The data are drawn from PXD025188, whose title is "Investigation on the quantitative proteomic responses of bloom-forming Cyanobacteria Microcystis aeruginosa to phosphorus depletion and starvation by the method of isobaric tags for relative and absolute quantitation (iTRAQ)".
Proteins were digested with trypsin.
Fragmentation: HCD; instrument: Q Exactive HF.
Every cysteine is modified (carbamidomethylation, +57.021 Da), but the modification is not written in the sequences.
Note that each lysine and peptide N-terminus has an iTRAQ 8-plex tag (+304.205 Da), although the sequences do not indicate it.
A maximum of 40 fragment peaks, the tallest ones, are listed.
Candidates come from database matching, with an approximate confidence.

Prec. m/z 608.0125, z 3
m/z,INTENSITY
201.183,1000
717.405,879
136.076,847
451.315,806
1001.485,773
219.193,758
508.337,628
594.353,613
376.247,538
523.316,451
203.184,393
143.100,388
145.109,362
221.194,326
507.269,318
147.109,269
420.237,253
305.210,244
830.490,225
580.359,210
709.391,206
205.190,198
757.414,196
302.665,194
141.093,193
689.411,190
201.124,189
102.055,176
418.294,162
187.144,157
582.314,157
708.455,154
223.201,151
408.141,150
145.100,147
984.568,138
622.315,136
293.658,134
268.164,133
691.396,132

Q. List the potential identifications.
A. AFAYEDIVTGK
Certainty: almost certain
Not ruled out: none

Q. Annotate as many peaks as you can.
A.
| m/z | ion |
|---|---|
| 102.055 | immonium E |
| 136.076 | immonium Y |
| 305.210 | intact tag |
| 376.247 | b1+ |
| 408.141 | int. YED |
| 451.315 | y1+ |
| 508.337 | y2+ |
| 523.316 | b2+ |
| 594.353 | b3+ |
| 708.455 | y4+ |
| 757.414 | b4+ |
| 1001.485 | b6+ |

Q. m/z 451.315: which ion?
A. m/z 451.315 is due to y1+, that is, the last residue (K), charge 1+.